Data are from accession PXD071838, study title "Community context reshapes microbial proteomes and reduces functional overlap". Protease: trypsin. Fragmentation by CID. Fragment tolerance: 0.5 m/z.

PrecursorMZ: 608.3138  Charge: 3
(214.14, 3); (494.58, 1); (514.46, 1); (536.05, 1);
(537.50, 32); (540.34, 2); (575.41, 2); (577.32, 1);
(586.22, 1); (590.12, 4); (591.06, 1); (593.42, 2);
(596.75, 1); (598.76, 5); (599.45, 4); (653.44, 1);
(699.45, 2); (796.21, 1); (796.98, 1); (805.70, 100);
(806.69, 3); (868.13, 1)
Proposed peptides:
* VNPDGKPAYEVLETYK, probability 90%
Modified residues: none
Precursor mass error: +2.6 ppm
Matched intensity: 79%
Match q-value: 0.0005
Protein's organism: Butyrivibrio fibrisolvens
Identified fragments: 805.70 y14²⁺ | 537.50 y14³⁺ | 214.14 b2